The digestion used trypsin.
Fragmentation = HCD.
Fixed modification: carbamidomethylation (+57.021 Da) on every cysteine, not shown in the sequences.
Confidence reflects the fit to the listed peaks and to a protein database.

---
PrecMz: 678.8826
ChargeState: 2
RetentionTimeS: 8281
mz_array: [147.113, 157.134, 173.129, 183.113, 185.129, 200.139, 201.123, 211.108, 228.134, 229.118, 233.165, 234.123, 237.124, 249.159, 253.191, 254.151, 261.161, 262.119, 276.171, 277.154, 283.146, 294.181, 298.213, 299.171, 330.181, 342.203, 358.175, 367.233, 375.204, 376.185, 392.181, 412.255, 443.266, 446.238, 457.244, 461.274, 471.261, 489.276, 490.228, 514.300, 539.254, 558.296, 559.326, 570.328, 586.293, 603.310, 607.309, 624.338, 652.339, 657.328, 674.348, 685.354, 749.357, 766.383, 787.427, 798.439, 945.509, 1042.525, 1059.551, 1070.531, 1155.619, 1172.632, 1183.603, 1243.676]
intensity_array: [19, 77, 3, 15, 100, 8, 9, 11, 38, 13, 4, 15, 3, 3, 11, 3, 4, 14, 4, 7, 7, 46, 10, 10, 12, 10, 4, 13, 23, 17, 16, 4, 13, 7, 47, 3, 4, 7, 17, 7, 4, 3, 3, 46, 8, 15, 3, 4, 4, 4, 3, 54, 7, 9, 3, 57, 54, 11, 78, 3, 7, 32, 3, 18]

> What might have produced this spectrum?
LALNFLDLYFK
Assignment confidence: 0.99
Alternative assignments: none in contention

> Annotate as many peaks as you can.
y1 at 147.113; a2 at 157.134; b2 at 185.129; LN-CO internal at 200.139; LD-CO internal at 201.123; LN internal at 228.134; LD internal at 229.118; FL-CO internal at 233.165; NF-CO internal at 234.123; FL internal at 261.161; NF internal at 262.119; y2-H2O at 276.171; y2-NH3 at 277.154; y2 at 294.181; b3 at 298.213; ALN internal at 299.171; LDL internal at 342.203; LNF internal at 375.204; FLD internal at 376.185; DLY internal at 392.181; b4 at 412.255; ALNF internal at 446.238; y3 at 457.244; NFLD internal at 490.228; b5 at 559.326; y4 at 570.328; y5 at 685.354; b7 at 787.427; y6 at 798.439; y7 at 945.509; y8-NH3 at 1042.525; y8 at 1059.551; y9 at 1172.632; y10 at 1243.676